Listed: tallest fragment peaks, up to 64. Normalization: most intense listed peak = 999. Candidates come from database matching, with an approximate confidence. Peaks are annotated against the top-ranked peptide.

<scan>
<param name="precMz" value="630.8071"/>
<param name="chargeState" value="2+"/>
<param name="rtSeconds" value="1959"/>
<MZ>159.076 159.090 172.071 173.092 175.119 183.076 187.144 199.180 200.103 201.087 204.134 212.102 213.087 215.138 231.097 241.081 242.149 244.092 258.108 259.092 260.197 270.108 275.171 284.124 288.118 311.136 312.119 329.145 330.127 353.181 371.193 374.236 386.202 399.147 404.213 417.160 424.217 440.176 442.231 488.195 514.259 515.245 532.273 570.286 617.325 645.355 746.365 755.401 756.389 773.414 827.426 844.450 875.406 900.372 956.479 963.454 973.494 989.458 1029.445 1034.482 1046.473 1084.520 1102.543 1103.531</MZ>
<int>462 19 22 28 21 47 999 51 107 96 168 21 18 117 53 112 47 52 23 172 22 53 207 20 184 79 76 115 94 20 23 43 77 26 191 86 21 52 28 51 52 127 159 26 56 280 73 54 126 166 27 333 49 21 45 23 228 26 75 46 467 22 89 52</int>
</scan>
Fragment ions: 159.076 b2, 173.092 internal AE-CO, 183.076 internal AE-H2O, 200.103 internal AQ, 201.087 internal AE, 204.134 y2, 231.097 internal EE-CO, 241.081 internal EE-H2O, 242.149 internal QL, 258.108 internal QE, 259.092 internal EE, 270.108 b3-H2O, 275.171 y3, 288.118 b3, 311.136 internal EAQ-H2O, 312.119 internal AEE-H2O, 329.145 internal EAQ, 330.127 internal AEE, 353.181 internal LQE-H2O, 371.193 internal LQE, 386.202 y4-H2O, 399.147 b4-H2O, 404.213 y4, 417.160 b4, 442.231 internal EAQL, 488.195 b5, 514.259 y5-H2O, 515.245 y5-NH3, 532.273 y5, 645.355 y6, 755.401 y7-H2O, 756.389 y7-NH3, 773.414 y7, 827.426 y8-NH3, 844.450 y8, 973.494 y9, 1084.520 y10-H2O, 1102.543 y10
Best match: SAEEAQLQEAGK
Conf.: high
Also possible: none in contention
PTMs: none
Formula: C51H85N15O22
Precursor mass error: +0.2 ppm
Intensity explained: 64%
Bonds covered: 9 of 11
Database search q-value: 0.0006
Observed mass: 1259.600 Da

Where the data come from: For digestion, trypsin was used. The mass spectrometer used for acquisition was Q Exactive.